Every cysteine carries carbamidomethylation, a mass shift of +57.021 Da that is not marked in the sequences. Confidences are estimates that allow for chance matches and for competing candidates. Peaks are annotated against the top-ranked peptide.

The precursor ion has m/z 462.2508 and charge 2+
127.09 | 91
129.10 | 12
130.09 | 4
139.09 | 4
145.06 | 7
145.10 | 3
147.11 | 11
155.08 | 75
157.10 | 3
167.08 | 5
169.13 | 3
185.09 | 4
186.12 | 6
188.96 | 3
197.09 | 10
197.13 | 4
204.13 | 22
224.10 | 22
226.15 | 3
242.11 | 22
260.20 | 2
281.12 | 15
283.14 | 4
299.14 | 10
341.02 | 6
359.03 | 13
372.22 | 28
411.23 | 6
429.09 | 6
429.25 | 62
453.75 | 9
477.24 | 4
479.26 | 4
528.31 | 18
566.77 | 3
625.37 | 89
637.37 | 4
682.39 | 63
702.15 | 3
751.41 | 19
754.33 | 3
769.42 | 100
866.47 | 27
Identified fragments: 147.11 y1, 204.13 y2, 372.22 y4, 429.25 y5, 528.31 y6, 625.37 y7, 682.39 y8, 769.42 y9, 866.47 y10, 155.08 b2, 242.11 b3, 299.14 b4, 129.10 y1-H2O, 130.09 y1-NH3, 186.12 y2-H2O, 751.41 y9-H2O, 224.10 b3-H2O, 281.12 b4-H2O, 477.24 b6-H2O, 127.09 a2, 145.06 internal SG, 157.10 internal VG, 167.08 internal PS-H2O, 169.13 internal PV-CO, 185.09 internal PS, 197.13 internal PV, 283.14 internal GPAG, 479.26 internal PVGPAG
Possible sequences:
1. GPSGPVGPAGK (99%)
Modifications: none | Molecular formula: C40H66N12O13 | Calculated mass: 922.4872 Da | Explained intensity: 91% | Bond coverage: 9 of 10 | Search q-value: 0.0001 | Source protein: Collagen type II, alpha 1 (col2a1a, Q2LDA1) | Species: Danio rerio | Precursor neutral mass: 922.487 Da | Residues the ladder does not order: P8-A9

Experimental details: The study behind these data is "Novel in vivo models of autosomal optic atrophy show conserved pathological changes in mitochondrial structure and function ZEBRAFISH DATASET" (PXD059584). Sample organism: Danio rerio. 25 larval heads lysed in LYSE buffer with beads and sonication; iST kit (PreOmics) digestion; C18 nano-LC (Ultimate 3000 RSLCnano) on Q Exactive, HCD; MaxQuant label-free quantification. Conditions of this sample: material: larval heads. Protein cleavage by trypsin. Spectra were acquired on Q Exactive. Charge deconvolution was applied to those fragments whose charge was readable.